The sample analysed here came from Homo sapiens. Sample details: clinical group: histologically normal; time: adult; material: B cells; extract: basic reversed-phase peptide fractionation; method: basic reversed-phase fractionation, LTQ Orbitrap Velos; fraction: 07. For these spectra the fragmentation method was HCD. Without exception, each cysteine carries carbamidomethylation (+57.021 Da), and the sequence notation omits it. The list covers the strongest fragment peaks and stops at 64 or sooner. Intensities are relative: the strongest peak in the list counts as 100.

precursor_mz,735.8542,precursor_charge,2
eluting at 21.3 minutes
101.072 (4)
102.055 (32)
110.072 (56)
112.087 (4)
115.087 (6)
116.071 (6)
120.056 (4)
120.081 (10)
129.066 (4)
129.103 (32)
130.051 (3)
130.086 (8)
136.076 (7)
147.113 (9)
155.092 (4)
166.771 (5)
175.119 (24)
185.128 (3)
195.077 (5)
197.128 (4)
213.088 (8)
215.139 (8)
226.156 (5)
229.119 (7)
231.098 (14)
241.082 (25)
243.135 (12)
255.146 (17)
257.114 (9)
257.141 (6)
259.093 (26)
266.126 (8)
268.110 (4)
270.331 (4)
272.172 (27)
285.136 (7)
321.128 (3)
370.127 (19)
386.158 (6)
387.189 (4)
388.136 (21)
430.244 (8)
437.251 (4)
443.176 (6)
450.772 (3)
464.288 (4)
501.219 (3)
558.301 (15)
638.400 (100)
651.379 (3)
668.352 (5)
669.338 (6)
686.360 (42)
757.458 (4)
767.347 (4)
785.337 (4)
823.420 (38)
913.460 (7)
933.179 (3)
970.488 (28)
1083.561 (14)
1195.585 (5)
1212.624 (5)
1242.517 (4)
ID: EEELFHQQGTPR
Conf.: firm, 99%
Modified residues: none | Backbone bonds with an ion: 9 of 11 | Neutral mass: 1469.694 Da
Peak assignments:
y1	175.119
y2	272.172
y4	430.244
y5	558.301
y6	686.360
y7	823.420
y8	970.488
y10	1212.624
b2	259.093
b3	388.136
b4	501.219
y2-NH3	255.146
y6-H2O	668.352
y6-NH3	669.338
y10-NH3	1195.585
b2-H2O	241.082
b3-H2O	370.127
a1	102.055
a2	231.098
internal-EL-CO	215.139
internal-EL	243.135
internal-FH-CO	257.141
internal-HQ	266.126
internal-FH	285.136
imm(Q)	101.072
imm(H)	110.072
imm(R-NH3)	112.087
imm(F)	120.081